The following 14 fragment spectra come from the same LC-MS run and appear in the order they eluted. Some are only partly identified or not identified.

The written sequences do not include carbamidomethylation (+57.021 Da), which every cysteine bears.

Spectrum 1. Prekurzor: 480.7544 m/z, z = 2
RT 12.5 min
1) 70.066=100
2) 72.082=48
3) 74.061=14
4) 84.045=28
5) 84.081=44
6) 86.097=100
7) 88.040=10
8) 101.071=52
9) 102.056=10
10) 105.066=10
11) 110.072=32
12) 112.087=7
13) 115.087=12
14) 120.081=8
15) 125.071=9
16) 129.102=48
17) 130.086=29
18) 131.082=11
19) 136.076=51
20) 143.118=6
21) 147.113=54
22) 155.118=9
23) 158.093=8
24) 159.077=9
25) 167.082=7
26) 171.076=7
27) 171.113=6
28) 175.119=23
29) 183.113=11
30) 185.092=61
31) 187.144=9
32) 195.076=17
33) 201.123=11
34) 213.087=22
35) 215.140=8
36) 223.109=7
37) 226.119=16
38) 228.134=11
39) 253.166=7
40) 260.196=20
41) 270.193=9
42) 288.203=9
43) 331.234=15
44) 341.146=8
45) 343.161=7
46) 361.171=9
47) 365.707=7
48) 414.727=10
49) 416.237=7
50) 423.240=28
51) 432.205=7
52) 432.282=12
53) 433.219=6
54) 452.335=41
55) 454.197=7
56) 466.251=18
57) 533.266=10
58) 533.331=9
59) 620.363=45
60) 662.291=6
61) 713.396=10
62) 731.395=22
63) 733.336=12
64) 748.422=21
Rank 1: DPQSTTALK
Reliability: 0.99
Theoretical neutral mass: 959.4924 Da | Explained intensity: 62% | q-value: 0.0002 | Observed mass: 959.494 Da | Order taken from the database: none
Fragment matches: imm P at 70.066; imm T at 74.061; imm Q-NH3 at 84.045; imm K-NH3 at 84.081; imm L/I at 86.097; a1 at 88.040; imm Q at 101.071; y1-H2O at 129.102; y1-NH3 at 130.086; y1 at 147.113; a2 at 185.092; b2-H2O at 195.076; b2 at 213.087; int. PQ at 226.119; y2 at 260.196; y3 at 331.234; b3 at 341.146; int. STTA at 361.171; y7-H2O++ at 365.707; y8-NH3++ at 414.727; y8++ at 423.240; y4 at 432.282; y5 at 533.331; y6 at 620.363; y7-NH3 at 731.395; y7 at 748.422

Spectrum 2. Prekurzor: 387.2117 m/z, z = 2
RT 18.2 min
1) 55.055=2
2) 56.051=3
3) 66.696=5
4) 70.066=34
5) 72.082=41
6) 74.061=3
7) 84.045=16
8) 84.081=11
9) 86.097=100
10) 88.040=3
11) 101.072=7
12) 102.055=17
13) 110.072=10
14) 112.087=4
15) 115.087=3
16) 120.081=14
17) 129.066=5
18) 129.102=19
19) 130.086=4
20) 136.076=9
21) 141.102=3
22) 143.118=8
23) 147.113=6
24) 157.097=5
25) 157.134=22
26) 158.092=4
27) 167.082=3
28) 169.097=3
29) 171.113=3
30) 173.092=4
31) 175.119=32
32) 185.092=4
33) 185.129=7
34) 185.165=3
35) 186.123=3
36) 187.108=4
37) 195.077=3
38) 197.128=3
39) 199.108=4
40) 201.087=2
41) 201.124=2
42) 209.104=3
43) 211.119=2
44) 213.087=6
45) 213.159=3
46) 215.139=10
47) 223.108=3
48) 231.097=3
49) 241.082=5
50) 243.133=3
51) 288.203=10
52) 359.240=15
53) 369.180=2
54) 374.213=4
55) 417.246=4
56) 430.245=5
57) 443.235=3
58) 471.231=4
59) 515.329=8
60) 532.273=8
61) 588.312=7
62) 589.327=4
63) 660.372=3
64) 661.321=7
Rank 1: EEGVALR
Reliability: 0.50
Alternatives: anything else, probability 0.50
Observed mass: 772.409 Da
Fragment matches: imm V at 72.082; imm E-H2O at 84.045; imm L/I at 86.097; a1 at 102.055; imm R-NH3 at 112.087; int. GV-CO at 129.102; int. VA-CO at 143.118; int. GV at 157.097; int. AL-CO at 157.134; y1-NH3 at 158.092; int. VA at 171.113; y1 at 175.119; int. AL at 185.129; a2 at 231.097; b2-H2O at 241.082; y2 at 288.203; y3 at 359.240; y5 at 515.329

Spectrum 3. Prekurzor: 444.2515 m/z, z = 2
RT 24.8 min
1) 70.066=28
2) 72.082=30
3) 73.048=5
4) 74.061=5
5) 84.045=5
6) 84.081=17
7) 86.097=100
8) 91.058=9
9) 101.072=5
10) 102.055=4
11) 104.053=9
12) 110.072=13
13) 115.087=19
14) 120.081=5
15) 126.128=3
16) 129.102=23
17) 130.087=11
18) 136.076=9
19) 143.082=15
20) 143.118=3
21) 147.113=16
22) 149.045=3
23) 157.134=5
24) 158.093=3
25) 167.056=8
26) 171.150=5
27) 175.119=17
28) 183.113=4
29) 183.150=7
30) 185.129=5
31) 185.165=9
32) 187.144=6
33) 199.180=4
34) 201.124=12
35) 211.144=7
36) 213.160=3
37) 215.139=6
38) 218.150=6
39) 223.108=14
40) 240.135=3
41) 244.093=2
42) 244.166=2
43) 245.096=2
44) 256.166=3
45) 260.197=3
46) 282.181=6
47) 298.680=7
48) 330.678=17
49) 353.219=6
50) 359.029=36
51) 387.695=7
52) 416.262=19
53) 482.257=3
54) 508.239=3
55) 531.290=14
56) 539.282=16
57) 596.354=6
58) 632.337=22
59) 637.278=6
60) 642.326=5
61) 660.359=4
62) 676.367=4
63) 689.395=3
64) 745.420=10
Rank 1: AALTDGAIR
Reliability: 0.99
Theoretical neutral mass: 886.4872 Da | Explained intensity: 34% | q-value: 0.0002 | Observed mass: 886.488 Da | Order taken from the database: G6-I8
Fragment matches: imm T at 74.061; imm L/I at 86.097; a2 at 115.087; b2 at 143.082; y1-NH3 at 158.093; y1 at 175.119; int. DGA at 244.093; b3 at 256.166; y4 at 416.262; y5 at 531.290; y6 at 632.337; y7 at 745.420

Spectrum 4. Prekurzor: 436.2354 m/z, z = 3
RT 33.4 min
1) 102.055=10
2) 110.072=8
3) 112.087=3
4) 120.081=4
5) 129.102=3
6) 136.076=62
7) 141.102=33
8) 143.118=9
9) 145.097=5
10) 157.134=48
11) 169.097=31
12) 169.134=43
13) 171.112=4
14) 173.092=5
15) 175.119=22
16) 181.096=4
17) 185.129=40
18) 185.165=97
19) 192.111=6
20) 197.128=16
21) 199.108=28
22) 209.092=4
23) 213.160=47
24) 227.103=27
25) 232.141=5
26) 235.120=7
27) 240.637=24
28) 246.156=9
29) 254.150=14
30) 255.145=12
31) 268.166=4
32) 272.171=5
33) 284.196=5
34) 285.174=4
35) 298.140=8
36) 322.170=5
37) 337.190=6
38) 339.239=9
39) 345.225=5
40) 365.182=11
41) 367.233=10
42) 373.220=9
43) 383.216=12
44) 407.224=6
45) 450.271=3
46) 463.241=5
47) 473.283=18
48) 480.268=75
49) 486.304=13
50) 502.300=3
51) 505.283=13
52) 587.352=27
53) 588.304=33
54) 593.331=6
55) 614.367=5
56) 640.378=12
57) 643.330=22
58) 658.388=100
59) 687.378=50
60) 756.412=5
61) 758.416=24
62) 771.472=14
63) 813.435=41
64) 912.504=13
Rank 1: APEPVGLYPHAR
Reliability: 0.99
Theoretical neutral mass: 1305.6830 Da | Explained intensity: 37% | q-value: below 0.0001 | Observed mass: 1305.684 Da | Order taken from the database: A1-P2
Fragment matches: imm E at 102.055; imm H at 110.072; imm R-NH3 at 112.087; imm Y at 136.076; a2 at 141.102; b2 at 169.097; y1 at 175.119; y3++ at 192.111; y4++ at 240.637; y2 at 246.156; int. PVG at 254.150; b3 at 298.140; y5++ at 322.170; y9+++ at 337.190; int. PVGL at 367.233; y3 at 383.216; y7++ at 407.224; y4-NH3 at 463.241; y4 at 480.268; y9++ at 505.283; int. PEPVGL at 593.331; y5 at 643.330; y6 at 756.412; y7 at 813.435; y8 at 912.504
Likely interfering peptide: VLATLTPR (2+, m/z 435.77): b2 at 213.160; y2 at 272.171; b3 at 284.196; y3 at 373.220; y4 at 486.304; y5 at 587.352; y6 at 658.388; y7 at 771.472

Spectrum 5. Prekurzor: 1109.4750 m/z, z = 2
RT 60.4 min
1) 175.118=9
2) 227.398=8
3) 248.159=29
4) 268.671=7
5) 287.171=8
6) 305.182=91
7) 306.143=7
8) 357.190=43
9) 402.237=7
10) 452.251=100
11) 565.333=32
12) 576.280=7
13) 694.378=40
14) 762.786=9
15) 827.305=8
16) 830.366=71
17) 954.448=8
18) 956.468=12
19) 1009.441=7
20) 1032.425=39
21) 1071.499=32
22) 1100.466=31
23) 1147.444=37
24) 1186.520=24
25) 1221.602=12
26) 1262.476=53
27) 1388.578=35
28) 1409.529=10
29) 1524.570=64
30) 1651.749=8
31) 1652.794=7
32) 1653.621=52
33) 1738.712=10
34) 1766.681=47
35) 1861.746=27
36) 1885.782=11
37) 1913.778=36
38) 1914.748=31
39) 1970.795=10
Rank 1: AERPSSSDSDDDFDELFGTK
Reliability: 0.99
Theoretical neutral mass: 2216.9346 Da | Explained intensity: 90% | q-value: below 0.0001 | Observed mass: 2216.935 Da | Order taken from the database: A1-E2, P4-D8, S9-D10, T19-K20
Fragment matches: y2 at 248.159; y3-H2O at 287.171; y3 at 305.182; int. FGT at 306.143; b3 at 357.190; y4 at 452.251; y5 at 565.333; y6 at 694.378; b14++ at 762.786; b15++ at 827.305; b8 at 830.366; y8 at 956.468; y18++ at 1009.441; b10 at 1032.425; y9 at 1071.499; precursor-H2O++ at 1100.466; b11 at 1147.444; y10 at 1186.520; b12 at 1262.476; y12 at 1388.578; b13 at 1409.529; b14 at 1524.570; b15 at 1653.621; a16 at 1738.712; b16 at 1766.681; y17 at 1861.746; a17 at 1885.782; b17 at 1913.778; b18 at 1970.795

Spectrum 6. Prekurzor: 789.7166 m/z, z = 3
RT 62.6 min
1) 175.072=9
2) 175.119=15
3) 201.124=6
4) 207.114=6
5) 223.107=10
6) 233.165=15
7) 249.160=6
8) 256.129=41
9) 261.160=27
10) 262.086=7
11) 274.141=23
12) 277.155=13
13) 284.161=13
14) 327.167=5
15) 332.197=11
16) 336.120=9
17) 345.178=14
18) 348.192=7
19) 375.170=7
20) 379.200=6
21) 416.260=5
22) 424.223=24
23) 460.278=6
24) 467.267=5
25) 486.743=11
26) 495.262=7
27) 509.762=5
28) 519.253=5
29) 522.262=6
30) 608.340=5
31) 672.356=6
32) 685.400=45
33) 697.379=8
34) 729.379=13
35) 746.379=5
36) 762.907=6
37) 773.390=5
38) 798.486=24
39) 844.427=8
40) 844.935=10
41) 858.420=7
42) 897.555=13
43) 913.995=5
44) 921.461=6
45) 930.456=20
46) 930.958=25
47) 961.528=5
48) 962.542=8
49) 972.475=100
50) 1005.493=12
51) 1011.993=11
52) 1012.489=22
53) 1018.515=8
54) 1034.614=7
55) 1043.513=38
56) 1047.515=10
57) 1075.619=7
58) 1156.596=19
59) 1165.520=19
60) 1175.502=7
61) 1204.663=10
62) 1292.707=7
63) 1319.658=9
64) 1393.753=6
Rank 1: SSVAYGDYMTGSNHVLPTAGLAR
Reliability: 0.99
Theoretical neutral mass: 2366.1325 Da | Explained intensity: 42% | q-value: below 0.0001 | Observed mass: 2366.128 Da | Order taken from the database: G6-D7, G11-N13, P17-A19, G20-A22
Fragment matches: b2 at 175.072; y1 at 175.119; b3-H2O at 256.129; b3 at 274.141; b4-H2O at 327.167; int. YGD at 336.120; b4 at 345.178; y4 at 416.260; y7 at 685.400; y14++ at 697.379; y15++ at 762.907; y8 at 798.486; y16++ at 844.427; y16++ isotope at 844.935; y9 at 897.555; y18-H2O++ at 921.461; y18++ at 930.456; y18++ isotope at 930.958; y19++ at 1011.993; y19++ isotope at 1012.489; y10 at 1034.614; y20++ at 1047.515; y13 at 1292.707; y14 at 1393.753

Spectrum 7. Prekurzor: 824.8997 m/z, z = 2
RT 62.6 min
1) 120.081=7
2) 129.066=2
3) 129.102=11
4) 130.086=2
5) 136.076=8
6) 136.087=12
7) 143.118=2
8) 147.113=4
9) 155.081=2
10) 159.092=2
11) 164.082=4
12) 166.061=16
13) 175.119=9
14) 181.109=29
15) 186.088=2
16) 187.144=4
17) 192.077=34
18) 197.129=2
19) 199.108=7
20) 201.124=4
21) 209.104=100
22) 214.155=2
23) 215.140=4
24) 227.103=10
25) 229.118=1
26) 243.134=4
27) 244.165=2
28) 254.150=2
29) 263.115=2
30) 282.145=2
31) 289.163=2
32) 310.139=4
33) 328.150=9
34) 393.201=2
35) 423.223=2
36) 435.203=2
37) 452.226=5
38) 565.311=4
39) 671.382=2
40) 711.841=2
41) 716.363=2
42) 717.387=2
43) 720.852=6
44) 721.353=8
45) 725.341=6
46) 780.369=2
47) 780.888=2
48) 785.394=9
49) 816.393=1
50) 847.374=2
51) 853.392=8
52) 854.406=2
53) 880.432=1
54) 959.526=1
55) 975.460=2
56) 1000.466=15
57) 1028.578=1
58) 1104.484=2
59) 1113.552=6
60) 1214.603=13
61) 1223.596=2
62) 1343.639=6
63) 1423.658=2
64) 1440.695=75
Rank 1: AHPETLFQCLYNR
Reliability: 0.99
Theoretical neutral mass: 1647.7828 Da | Explained intensity: 71% | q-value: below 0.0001 | Observed mass: 1647.785 Da | Order taken from the database: A1-H2
Fragment matches: imm F at 120.081; imm Y at 136.076; y1 at 175.119; a2 at 181.109; int. TL-CO at 187.144; int. TL-H2O at 197.129; int. PE-CO at 199.108; b2 at 209.104; int. TL at 215.140; int. PE at 227.103; y2 at 289.163; int. PET-H2O at 310.139; int. PET at 328.150; b4 at 435.203; y3 at 452.226; y4 at 565.311; y11-H2O++ at 711.841; int. PETLFQ at 716.363; y11++ at 720.852; y11++ isotope at 721.353; y5 at 725.341; y12-H2O++ at 780.369; precursor-NH3++ at 816.393; y6 at 853.392; y7 at 1000.466; y8 at 1113.552; y9 at 1214.603; y10 at 1343.639; y11-NH3 at 1423.658; y11 at 1440.695

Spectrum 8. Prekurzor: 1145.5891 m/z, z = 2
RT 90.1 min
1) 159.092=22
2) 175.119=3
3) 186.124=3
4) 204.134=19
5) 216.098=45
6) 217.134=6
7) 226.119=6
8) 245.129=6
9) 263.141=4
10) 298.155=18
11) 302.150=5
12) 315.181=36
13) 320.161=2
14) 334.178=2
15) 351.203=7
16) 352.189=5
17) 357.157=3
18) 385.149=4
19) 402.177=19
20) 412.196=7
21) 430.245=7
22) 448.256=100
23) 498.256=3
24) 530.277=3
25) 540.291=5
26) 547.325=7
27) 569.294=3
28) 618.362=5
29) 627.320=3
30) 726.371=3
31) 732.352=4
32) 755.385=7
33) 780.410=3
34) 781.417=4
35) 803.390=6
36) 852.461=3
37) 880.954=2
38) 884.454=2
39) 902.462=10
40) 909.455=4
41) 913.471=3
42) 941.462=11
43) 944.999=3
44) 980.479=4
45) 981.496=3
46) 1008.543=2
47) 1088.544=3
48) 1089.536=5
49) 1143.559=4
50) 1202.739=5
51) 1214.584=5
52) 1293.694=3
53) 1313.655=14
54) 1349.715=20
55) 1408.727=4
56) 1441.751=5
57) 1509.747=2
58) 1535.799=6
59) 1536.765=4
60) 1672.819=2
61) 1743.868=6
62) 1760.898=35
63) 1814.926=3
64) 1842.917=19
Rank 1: SQWKPQWPTGLEAYAVPFGK
Reliability: 0.99
Theoretical neutral mass: 2289.1582 Da | Explained intensity: 77% | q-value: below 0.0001 | Observed mass: 2289.164 Da | Order taken from the database: S1-Q2, P8-L11, G19-K20
Fragment matches: imm W at 159.092; y2-H2O at 186.124; y2 at 204.134; b2 at 216.098; int. PF-CO at 217.134; int. PQ at 226.119; int. PF at 245.129; int. PFG at 302.150; int. WK at 315.181; y3-NH3 at 334.178; y3 at 351.203; b3-NH3 at 385.149; b3 at 402.177; int. PQW at 412.196; y4-H2O at 430.245; y4 at 448.256; int. PTGLE at 498.256; b4 at 530.277; int. QWKP at 540.291; y5 at 547.325; int. PTGLEA at 569.294; y6 at 618.362; b5 at 627.320; b6 at 755.385; y7 at 781.417; y8 at 852.461; y16++ at 880.954; a7 at 913.471; b7 at 941.462; y17++ at 944.999; y9 at 981.496; y13 at 1349.715; b13 at 1509.747; y14 at 1535.799; b14 at 1672.819; y16 at 1760.898; a16 at 1814.926; b16 at 1842.917

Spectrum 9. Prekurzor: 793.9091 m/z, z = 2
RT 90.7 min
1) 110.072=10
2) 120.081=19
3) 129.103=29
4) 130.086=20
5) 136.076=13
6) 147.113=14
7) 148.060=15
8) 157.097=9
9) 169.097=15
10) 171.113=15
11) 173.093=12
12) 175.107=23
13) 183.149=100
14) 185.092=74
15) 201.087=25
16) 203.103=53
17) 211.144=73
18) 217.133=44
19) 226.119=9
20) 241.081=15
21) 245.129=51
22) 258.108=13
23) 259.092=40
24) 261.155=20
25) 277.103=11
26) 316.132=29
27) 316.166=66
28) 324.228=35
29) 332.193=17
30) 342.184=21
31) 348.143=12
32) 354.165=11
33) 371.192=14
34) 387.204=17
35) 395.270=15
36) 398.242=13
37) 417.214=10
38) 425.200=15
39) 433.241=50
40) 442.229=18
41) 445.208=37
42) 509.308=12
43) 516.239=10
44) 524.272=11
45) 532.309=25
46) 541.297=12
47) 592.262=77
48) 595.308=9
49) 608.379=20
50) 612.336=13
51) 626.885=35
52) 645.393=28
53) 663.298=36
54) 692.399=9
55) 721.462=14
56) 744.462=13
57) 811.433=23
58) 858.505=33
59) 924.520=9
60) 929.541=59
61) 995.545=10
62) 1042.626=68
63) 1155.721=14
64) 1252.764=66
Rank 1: QELAVAQAIAPFAEE
Reliability: 0.99
Theoretical neutral mass: 1585.7988 Da | Explained intensity: 29% | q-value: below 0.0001 | Observed mass: 1585.804 Da | Order taken from the database: Q1-E2, Q7-A8, P11-F12
Fragment matches: imm F at 120.081; y1 at 148.060; b2-NH3 at 241.081; b2 at 258.108; y2-H2O at 259.092; y2 at 277.103; int. APF at 316.166; y3 at 348.143; b3-NH3 at 354.165; b3 at 371.192; int. APFA at 387.204; b4-NH3 at 425.200; b4 at 442.229; int. PFAE at 445.208; b5-NH3 at 524.272; b5 at 541.297; y5 at 592.262; b6-NH3 at 595.308; b6 at 612.336; y6 at 663.298; b8 at 811.433; b9 at 924.520; b10 at 995.545
Likely interfering peptide: TTMPILANVLVTANK (2+, m/z 793.46): y1 at 147.113; b2 at 203.103; y2 at 261.155; y3 at 332.193; y4 at 433.241; y5 at 532.309; y6 at 645.393; y7 at 744.462; y8 at 858.505; y9 at 929.541; y10 at 1042.626; y12 at 1252.764

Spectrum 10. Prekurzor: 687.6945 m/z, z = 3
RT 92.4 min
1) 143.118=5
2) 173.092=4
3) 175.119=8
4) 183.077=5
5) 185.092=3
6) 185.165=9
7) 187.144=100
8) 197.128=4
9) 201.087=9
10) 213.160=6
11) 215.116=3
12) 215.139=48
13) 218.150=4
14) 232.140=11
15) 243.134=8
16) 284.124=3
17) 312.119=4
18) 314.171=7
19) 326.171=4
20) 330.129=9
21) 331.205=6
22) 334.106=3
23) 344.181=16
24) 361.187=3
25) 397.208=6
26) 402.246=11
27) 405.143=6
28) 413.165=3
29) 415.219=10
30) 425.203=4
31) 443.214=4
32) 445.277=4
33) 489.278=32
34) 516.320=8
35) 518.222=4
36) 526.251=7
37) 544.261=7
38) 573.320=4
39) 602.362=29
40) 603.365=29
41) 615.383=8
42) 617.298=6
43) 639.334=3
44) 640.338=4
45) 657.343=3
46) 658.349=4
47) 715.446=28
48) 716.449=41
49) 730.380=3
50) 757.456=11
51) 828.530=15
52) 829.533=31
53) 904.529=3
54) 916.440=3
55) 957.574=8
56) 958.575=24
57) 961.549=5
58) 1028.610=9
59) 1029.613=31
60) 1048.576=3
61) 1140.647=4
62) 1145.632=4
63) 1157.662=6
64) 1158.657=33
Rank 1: VLSDMAIADPSGFAAVANIAK
Reliability: 0.90
Theoretical neutral mass: 2060.0612 Da | Explained intensity: 13% | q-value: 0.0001 | Observed mass: 2060.062 Da | Order taken from the database: V1-L2, S3-D4, M5-A6, A8-D9, N18-I19, A20-K21
Fragment matches: a2 at 185.165; b2 at 213.160; y2 at 218.150; b4-H2O at 397.208; b4 at 415.219; y4 at 445.277; y5 at 516.320; y12++ at 573.320; y6 at 615.383; b6 at 617.298; y14-H2O++ at 657.343; b7 at 730.380; y8 at 757.456; y9 at 904.529; b9 at 916.440; y10 at 961.549; y11 at 1048.576; y12 at 1145.632
Likely interfering peptide: TLEAEILLSAVGR (2+, m/z 686.40): y1 at 175.119; b2 at 215.139; y2 at 232.140; b3 at 344.181; y4 at 402.246; y5 at 489.278; b5 at 544.261; y6 at 602.362; y7 at 715.446; y8 at 828.530; y9 at 957.574; y10 at 1028.610; b11 at 1140.647

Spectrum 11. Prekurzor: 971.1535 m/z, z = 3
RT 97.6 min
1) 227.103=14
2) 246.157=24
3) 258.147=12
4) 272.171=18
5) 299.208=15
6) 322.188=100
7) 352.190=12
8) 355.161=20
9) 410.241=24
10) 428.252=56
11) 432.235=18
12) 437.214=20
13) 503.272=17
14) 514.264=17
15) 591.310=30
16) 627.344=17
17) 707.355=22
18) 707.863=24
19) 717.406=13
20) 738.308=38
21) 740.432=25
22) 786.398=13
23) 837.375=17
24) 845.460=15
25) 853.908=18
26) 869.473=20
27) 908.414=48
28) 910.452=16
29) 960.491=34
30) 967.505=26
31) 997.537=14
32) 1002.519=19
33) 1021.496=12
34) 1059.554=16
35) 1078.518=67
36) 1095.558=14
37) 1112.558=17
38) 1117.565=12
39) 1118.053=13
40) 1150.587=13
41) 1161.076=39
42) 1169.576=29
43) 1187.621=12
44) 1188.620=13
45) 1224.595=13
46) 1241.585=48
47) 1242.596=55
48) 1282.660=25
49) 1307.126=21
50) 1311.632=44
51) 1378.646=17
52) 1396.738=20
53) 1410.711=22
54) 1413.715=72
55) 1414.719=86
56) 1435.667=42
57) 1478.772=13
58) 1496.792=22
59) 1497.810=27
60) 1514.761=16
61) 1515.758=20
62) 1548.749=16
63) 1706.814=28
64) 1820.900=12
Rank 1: GLKEYSTEALLGTLGHYGIAVGEDDFR
Reliability: 0.99
Theoretical neutral mass: 2910.4400 Da | Explained intensity: 48% | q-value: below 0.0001 | Observed mass: 2910.439 Da | Order taken from the database: G1-K3, T7-L10, G12-T13, G22-D24, F26-R27
Fragment matches: int. KE at 258.147; b3 at 299.208; y2 at 322.188; b4-H2O at 410.241; b4 at 428.252; y3 at 437.214; b5 at 591.310; y6 at 738.308; y7 at 837.375; y16++ at 853.908; y8 at 908.414; y17++ at 910.452; b19++ at 1002.519; y9 at 1021.496; y10 at 1078.518; y21++ at 1117.565; y22++ at 1161.076; b11-H2O at 1187.621; b11-NH3 at 1188.620; y11 at 1241.585; y23++ at 1242.596; y24++ at 1307.126; y12 at 1378.646; y13 at 1435.667; y14 at 1548.749; y16 at 1706.814
Likely interfering peptide: NFTGLVSEQSLYNLMAR (2+, m/z 971.99): y2 at 246.157; y8 at 967.505; y9 at 1095.558; y11 at 1311.632; y12 at 1410.711

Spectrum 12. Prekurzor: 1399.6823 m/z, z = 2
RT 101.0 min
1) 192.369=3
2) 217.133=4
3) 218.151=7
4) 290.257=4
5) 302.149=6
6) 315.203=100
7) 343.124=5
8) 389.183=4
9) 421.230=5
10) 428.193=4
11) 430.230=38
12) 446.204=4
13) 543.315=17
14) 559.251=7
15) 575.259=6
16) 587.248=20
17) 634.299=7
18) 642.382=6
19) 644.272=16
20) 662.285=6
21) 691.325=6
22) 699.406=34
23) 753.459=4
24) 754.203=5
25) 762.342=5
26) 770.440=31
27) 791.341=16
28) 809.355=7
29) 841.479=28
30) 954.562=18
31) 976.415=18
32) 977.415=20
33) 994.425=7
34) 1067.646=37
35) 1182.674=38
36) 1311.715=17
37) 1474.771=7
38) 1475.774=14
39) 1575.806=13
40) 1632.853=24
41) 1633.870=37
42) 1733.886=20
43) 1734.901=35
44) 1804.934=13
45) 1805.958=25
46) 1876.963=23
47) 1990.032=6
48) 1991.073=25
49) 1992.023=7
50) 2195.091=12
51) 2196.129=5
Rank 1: ESSGPFGFNAATGTYEDLLAAGVIDPAK
Reliability: 0.99
Theoretical neutral mass: 2797.3447 Da | Explained intensity: 78% | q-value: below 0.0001 | Observed mass: 2797.350 Da | Order taken from the database: E1-G7, N9-A10, G13-T14, A27-K28
Fragment matches: y2 at 218.151; int. GPF at 302.149; y3 at 315.203; b4-H2O at 343.124; int. SGPF at 389.183; y4 at 430.230; y5 at 543.315; b6-H2O at 587.248; int. PFGFNA at 634.299; y6 at 642.382; b7-H2O at 644.272; b7 at 662.285; y7 at 699.406; y8 at 770.440; b8-H2O at 791.341; b8 at 809.355; y9 at 841.479; y10 at 954.562; b10-H2O at 976.415; b10-H2O isotope at 977.415; b10 at 994.425; y11 at 1067.646; y12 at 1182.674; y13 at 1311.715; y14 at 1474.771; y16 at 1632.853; y16 isotope at 1633.870; y17 at 1733.886; y17 isotope at 1734.901; y18 at 1804.934; y20 at 1990.032

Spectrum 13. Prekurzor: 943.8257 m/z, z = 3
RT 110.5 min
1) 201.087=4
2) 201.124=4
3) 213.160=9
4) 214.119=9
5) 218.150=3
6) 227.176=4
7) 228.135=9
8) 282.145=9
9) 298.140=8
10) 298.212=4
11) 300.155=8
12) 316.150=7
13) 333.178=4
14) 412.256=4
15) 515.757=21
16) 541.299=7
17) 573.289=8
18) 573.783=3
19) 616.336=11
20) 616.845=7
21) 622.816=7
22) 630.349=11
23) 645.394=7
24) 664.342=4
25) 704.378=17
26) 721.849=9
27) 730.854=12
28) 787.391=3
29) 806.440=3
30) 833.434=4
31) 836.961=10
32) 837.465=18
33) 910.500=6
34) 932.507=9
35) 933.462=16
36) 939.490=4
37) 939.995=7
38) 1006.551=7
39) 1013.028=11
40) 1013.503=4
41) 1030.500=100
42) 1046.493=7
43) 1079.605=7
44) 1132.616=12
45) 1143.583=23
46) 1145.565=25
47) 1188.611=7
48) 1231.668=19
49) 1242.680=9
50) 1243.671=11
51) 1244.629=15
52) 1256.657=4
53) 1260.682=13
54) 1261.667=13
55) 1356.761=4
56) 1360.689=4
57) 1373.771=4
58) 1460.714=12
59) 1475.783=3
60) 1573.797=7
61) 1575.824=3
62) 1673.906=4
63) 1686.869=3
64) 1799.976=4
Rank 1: EALAGDRFDAVVTDLILPGGDGMEVLR
Reliability: 0.90
Theoretical neutral mass: 2828.4378 Da | Explained intensity: 54% | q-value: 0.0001 | Observed mass: 2828.455 Da | Order taken from the database: E1-A2, L3-A10, T13-D14, G19-D21, G22-R27
Fragment matches: b2 at 201.087; int. VT at 201.124; int. VL at 213.160; int. LI at 227.176; int. VTD-H2O at 298.140; int. VTD at 316.150; y10++ at 515.757; b11++ at 573.289; b12++ at 622.816; b13-H2O++ at 664.342; y6 at 704.378; b14-H2O++ at 721.849; b14++ at 730.854; b15++ at 787.391; y9 at 933.462; b18-H2O++ at 939.995; y10 at 1030.500; b10 at 1046.493; y11 at 1143.583; b11 at 1145.565; b12 at 1244.629; y12 at 1256.657; b14 at 1460.714; b15 at 1573.797; b16 at 1686.869; b17 at 1799.976

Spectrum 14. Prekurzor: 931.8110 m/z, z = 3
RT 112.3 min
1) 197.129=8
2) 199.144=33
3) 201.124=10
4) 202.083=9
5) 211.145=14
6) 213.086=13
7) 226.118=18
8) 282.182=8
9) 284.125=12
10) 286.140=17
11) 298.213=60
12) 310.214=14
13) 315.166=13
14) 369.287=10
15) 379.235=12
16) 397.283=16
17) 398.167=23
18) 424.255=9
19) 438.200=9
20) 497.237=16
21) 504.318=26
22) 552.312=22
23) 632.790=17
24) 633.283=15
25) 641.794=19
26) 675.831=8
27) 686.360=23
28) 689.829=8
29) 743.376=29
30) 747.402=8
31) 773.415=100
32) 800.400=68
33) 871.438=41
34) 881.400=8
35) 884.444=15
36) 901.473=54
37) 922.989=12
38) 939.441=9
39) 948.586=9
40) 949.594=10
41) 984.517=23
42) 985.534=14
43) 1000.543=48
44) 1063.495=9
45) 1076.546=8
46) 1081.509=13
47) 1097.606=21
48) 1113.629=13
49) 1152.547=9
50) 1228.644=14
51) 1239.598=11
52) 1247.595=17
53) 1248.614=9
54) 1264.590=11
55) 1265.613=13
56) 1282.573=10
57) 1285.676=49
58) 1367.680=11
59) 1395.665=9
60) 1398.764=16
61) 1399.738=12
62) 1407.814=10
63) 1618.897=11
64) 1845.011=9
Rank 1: GDWAHSINSINSLIGDLVQPTTEVAR
Reliability: 0.90
Theoretical neutral mass: 2792.4093 Da | Explained intensity: 38% | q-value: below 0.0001 | Observed mass: 2792.411 Da | Order taken from the database: G1-N8, S9-I10, N11-S12, P20-R26
Fragment matches: int. IGD at 286.140; int. SIN at 315.166; b12-H2O++ at 632.790; b12-NH3++ at 633.283; b12++ at 641.794; b13-NH3++ at 689.829; y7 at 773.415; b8 at 881.400; y8-NH3 at 884.444; y8 at 901.473; y9 at 1000.543; b10-H2O at 1063.495; b10 at 1081.509; y10 at 1113.629; y11 at 1228.644; b12 at 1282.573; y12 at 1285.676; a13 at 1367.680; b13 at 1395.665; y13 at 1398.764
Likely interfering peptide: VVVVPALAAQPQPDPLVLLAGGPGQAASR (3+, m/z 931.20): b2 at 199.144; b3 at 298.213; b4 at 397.283; y7 at 686.360; y8 at 743.376; y9 at 800.400; y10 at 871.438; b10 at 948.586; y11 at 984.517; y12 at 1097.606; y17 at 1618.897

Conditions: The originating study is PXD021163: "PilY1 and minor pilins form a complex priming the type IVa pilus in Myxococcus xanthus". The sample derives from Myxococcus xanthus DK 1622. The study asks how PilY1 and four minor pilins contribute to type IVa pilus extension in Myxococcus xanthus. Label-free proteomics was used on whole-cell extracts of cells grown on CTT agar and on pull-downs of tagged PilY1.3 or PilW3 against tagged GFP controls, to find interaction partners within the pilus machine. Experimental condition: strain: DK1622 derivative. Cleaved with trypsin. The mass spectrometer used for acquisition was Q Exactive.